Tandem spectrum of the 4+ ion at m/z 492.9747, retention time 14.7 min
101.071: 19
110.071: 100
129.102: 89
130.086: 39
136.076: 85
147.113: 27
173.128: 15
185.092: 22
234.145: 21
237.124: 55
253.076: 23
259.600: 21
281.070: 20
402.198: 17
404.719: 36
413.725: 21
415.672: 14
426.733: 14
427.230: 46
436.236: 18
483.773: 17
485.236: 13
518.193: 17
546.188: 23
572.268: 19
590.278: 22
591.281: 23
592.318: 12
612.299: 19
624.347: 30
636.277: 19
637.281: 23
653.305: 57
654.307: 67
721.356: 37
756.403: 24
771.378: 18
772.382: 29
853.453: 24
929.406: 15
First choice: C[Pyro-carbamidomethyl]HAGHLNGVYHQGGTYSK (confidence 0.40)
Observed mass: 1967.870 Da
Fragment annotation:
101.07: imm. Q
110.07: imm. H
129.10: y1-H2O
130.09: y1-NH3
136.08: imm. Y
147.11: y1
234.15: y2
253.08: a2
281.07: b2
415.67: b8++
518.19: a5
546.19: b5
590.28: y11-NH3++
612.30: y6
929.41: b9

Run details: Sample origin: Mus musculus. Sample conditions: material: blood plasma. Proteins were digested with trypsin. The data were collected using HCD fragmentation.